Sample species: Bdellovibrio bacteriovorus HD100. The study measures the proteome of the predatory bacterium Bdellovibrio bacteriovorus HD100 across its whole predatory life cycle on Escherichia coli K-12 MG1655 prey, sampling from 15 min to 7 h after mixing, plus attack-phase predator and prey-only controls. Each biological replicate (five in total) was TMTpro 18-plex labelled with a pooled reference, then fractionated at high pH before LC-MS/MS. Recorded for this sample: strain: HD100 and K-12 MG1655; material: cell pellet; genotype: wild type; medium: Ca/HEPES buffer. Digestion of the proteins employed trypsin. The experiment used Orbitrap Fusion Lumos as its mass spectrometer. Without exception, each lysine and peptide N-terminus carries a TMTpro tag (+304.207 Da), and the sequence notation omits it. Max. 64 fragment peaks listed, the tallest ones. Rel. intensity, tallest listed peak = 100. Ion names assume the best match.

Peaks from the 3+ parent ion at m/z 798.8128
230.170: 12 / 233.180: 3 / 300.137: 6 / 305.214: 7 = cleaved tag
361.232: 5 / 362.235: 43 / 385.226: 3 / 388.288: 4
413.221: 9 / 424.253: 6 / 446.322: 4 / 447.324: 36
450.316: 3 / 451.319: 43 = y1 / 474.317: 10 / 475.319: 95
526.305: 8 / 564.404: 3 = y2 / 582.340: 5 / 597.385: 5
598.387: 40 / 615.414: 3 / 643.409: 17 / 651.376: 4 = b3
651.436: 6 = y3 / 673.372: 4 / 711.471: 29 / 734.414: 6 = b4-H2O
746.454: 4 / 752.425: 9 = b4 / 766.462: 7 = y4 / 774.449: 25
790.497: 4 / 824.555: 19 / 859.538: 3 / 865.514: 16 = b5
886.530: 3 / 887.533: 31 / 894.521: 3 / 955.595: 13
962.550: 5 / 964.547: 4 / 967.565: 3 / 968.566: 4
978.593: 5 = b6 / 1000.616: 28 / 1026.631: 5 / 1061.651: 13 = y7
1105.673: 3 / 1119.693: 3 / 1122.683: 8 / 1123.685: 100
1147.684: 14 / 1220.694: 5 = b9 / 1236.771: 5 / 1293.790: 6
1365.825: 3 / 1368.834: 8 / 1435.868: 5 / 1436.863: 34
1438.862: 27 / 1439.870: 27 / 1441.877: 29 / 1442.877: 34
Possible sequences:
1. QFATLINAGIPVVDSLK | 90%
Formula: C98[13C]14H186N22[15N]4O30; Monoisotopic mass: 2393.4179 Da; Matched intensity: 13%; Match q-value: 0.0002; Residues whose order the peaks leave open: Q1-A3, N7-G9, P11-V13
Likely also present: GIPAMLLFK (2+), giving b2 475.319, y2 598.387, b4 643.409, y3 711.471, b5 774.449, y4 824.555, b6 887.533, y5 955.595, b7 1000.616, y6 1026.631, y7 1123.685, b8 1147.684, y8 1236.771